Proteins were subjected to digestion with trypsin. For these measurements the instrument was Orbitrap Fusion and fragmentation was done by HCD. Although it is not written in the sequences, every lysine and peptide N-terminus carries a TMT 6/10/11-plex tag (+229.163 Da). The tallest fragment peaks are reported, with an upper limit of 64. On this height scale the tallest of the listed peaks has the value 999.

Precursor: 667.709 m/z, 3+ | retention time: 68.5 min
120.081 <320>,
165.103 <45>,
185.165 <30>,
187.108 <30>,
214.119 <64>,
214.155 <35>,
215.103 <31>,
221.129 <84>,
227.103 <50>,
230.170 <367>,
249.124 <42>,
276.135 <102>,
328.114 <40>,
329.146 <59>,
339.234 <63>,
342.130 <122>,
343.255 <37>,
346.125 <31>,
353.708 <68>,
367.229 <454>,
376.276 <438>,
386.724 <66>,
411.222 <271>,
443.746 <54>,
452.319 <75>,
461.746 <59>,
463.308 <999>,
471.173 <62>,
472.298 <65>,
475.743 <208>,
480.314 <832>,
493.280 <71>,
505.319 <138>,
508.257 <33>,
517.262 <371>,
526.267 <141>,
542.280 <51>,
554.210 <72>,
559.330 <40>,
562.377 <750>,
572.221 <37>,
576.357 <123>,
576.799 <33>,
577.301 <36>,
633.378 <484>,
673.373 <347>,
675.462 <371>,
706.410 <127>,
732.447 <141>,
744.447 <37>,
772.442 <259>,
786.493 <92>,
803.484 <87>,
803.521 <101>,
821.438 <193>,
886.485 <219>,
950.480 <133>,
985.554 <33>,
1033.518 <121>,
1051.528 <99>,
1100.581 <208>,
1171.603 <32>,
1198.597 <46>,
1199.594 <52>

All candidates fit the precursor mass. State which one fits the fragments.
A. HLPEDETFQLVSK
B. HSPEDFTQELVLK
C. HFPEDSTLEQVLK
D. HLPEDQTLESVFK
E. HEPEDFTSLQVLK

Choose A, HLPEDETFQLVSK. The b and y ion matches total 16 for A, 2 for B, 2 for C, 7 for D and 2 for E.

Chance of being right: 99%
Peak identities: 463.308 y2; 480.314 b2; 562.377 y3; 367.229 b1; 376.276 y1; 517.262 b7-H2O++; 675.462 y4; 230.170 whole tag; 120.081 F immonium; 411.222 b5++; 475.743 b6++; 821.438 b5; 526.267 b7++; 950.480 b6; 706.410 b4; 342.130 int(PED); 1033.518 b7-H2O; 276.135 int(FQ); 803.521 y5; 1051.528 b7; 786.493 y5-NH3; 221.129 int(TF-CO); 452.319 a2; 353.708 b4++; 339.234 a1; 471.173 int(PEDE); 1199.594 b8 isotope; 227.103 int(PE); 1198.597 b8; 249.124 int(TF); 328.114 int(DET-H2O); 572.221 int(PEDET); 346.125 int(DET); 187.108 int(VS)